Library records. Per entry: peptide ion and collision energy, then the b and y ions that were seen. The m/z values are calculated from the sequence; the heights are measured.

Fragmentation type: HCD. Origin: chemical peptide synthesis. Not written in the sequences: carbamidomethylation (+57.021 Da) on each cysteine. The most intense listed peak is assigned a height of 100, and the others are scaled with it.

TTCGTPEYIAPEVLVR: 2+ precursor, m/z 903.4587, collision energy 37
[175.119]=13 = y1
[203.103]=3 = b2
[274.187]=3 = y2
[363.133]=1 = b3
[387.271]=5 = y3
[420.155]=2 = b4
[486.340]=12 = y4
[615.382]=1 = y5
[712.435]=32 = y6
[783.472]=37 = y7
[896.556]=20 = y8
[1059.620]=27 = y9
[1188.662]=10 = y10
[1285.715]=100 = y11
[1386.763]=3 = y12
[1443.784]=10 = y13
[1603.815]=2 = y14

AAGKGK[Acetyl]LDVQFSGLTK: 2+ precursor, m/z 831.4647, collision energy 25
[147.113]=8 = y1
[248.160]=31 = y2
[328.198]=30 = b4
[361.245]=5 = y3
[385.219]=7 = b5
[418.266]=6 = y4
[505.298]=23 = y5
[555.325]=46 = b6
[652.366]=26 = y6
[668.409]=30 = b7
[707.888]=5 = b14^2+
[731.917]=33 = y13^2+
[758.412]=20 = b15^2+
[760.428]=99 = y14^2+
[780.425]=25 = y7
[783.436]=46 = b8
[795.946]=17 = y15^2+
[879.493]=37 = y8
[882.504]=21 = b9
[994.520]=55 = y9
[1010.563]=19 = b10
[1107.604]=60 = y10
[1157.631]=14 = b11
[1244.663]=5 = b12
[1277.710]=16 = y11
[1334.731]=100 = y12
[1414.769]=20 = b14

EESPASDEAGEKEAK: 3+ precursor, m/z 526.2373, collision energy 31
[147.113]=16 = y1
[218.150]=28 = y2
[259.092]=9 = b2
[331.179]=9 = y6^2+
[347.193]=5 = y3
[366.698]=28 = y7^2+
[431.219]=5 = y8^2+
[475.287]=11 = y4
[488.733]=7 = y9^2+
[532.249]=29 = y10^2+
[567.767]=39 = y11^2+
[604.330]=5 = y5
[616.294]=100 = y12^2+
[659.810]=29 = y13^2+
[661.352]=22 = y6
[732.389]=23 = y7
[861.431]=9 = y8
[976.458]=6 = y9
[1063.490]=13 = y10
[1134.527]=5 = y11

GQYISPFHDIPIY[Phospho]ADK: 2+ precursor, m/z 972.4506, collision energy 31
[147.113]=16 = y1
[186.087]=57 = b2
[262.140]=20 = y2
[333.177]=16 = y3
[349.151]=60 = b3
[462.235]=8 = b4
[549.267]=8 = b5
[628.309]=4 = b11^2+
[649.794]=5 = y10^2+
[689.291]=6 = y5
[698.321]=31 = y11^2+
[741.837]=38 = y12^2+
[786.343]=100 = y6
[793.388]=3 = b7
[798.379]=14 = y13^2+
[806.366]=1 = b13^2+
[879.911]=19 = y14^2+
[899.427]=27 = y7
[930.447]=6 = b8
[1014.454]=19 = y8
[1045.474]=29 = b9
[1151.513]=19 = y9
[1158.558]=37 = b10
[1298.582]=9 = y10
[1368.695]=9 = b12
[1395.634]=35 = y11
[1482.667]=16 = y12
[1595.750]=4 = y13
[1611.724]=3 = b13
[1682.761]=1 = b14
[1797.788]=2 = b15

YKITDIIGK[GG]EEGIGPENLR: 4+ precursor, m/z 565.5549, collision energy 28
[175.119]=6 = y1
[266.148]=2 = y4^2+
[288.203]=3 = y2
[292.166]=9 = b2
[311.166]=2 = b5^2+
[314.674]=55 = y5^2+
[343.185]=61 = y6^2+
[367.708]=7 = b6^2+
[399.727]=2 = y7^2+
[402.246]=18 = y3
[405.250]=7 = b3
[506.297]=3 = b4
[509.270]=4 = y13^3+
[531.289]=25 = y4
[557.280]=3 = y10^2+
[621.324]=37 = b5
[628.341]=52 = y5
[638.351]=3 = b10^2+
[678.349]=18 = y11^2+
[685.363]=100 = y6
[699.383]=7 = y18^3+
[706.860]=82 = y12^2+
[731.383]=28 = b12^2+
[734.408]=100 = b6
[763.402]=26 = y13^2+
[787.925]=7 = b13^2+
[798.447]=6 = y7
[816.436]=5 = b14^2+
[819.944]=3 = y14^2+
[847.492]=19 = b7
[855.468]=12 = y8
[984.511]=9 = y9
[1113.553]=11 = y10

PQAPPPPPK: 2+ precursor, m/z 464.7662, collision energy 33
[147.113]=24 = y1
[226.119]=100 = b2
[244.166]=42 = y2
[297.156]=51 = b3
[316.692]=16 = y6^2+
[341.218]=71 = y3
[394.208]=54 = b4
[438.271]=88 = y4
[491.261]=29 = b5
[535.324]=75 = y5
[588.314]=10 = b6
[632.377]=72 = y6
[685.367]=4 = b7
[703.414]=43 = y7
[831.472]=8 = y8

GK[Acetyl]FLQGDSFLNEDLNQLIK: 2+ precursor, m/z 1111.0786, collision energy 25
[147.113]=13 = y1
[228.134]=47 = b2
[260.197]=17 = y2
[373.281]=12 = y3
[375.203]=100 = b3
[488.287]=36 = b4
[501.340]=8 = y4
[615.382]=17 = y5
[616.345]=26 = b5
[673.367]=11 = b6
[728.466]=12 = y6
[788.394]=14 = b7
[843.493]=20 = y7
[867.439]=10 = y15^2+
[875.426]=10 = b8
[923.981]=12 = y16^2+
[972.536]=17 = y8
[981.484]=3 = b17^2+
[997.515]=13 = y17^2+
[1022.494]=7 = b9
[1086.579]=46 = y9
[1135.578]=13 = b10
[1199.663]=33 = y10
[1249.621]=2 = b11
[1346.731]=19 = y11
[1433.763]=21 = y12
[1548.790]=9 = y13
[1605.812]=54 = y14
[1733.870]=15 = y15
[1846.954]=3 = y16
[1848.876]=2 = b16

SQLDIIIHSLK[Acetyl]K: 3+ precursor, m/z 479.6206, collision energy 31
[147.113]=17 = y1
[216.098]=100 = b2
[317.218]=20 = y2
[327.700]=34 = y5^2+
[329.182]=3 = b3
[384.242]=25 = y6^2+
[430.302]=12 = y3
[440.784]=35 = y7^2+
[497.326]=36 = y8^2+
[517.334]=54 = y4
[554.840]=58 = y9^2+
[611.382]=97 = y10^2+
[654.393]=90 = y5
[767.477]=82 = y6
[880.561]=44 = y7
[993.646]=7 = y8
[1108.672]=6 = y9

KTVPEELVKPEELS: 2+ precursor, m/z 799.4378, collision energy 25
[106.050]=2 = y1
[219.134]=5 = y2
[230.150]=12 = b2
[329.218]=92 = b3
[348.177]=3 = y3
[426.271]=2 = b4
[555.314]=6 = b5
[574.272]=63 = y5
[625.853]=8 = b11^2+
[635.332]=28 = y11^2+
[684.356]=15 = b6
[684.866]=20 = y12^2+
[690.374]=27 = b12^2+
[702.367]=44 = y6
[746.917]=79 = b13^2+
[797.440]=17 = b7
[801.435]=13 = y7
[896.509]=51 = b8
[914.519]=12 = y8
[1024.604]=41 = b9
[1043.562]=9 = y9
[1172.604]=4 = y10
[1250.699]=2 = b11
[1269.657]=100 = y11
[1368.726]=7 = y12
[1379.742]=2 = b12
[1469.773]=5 = y13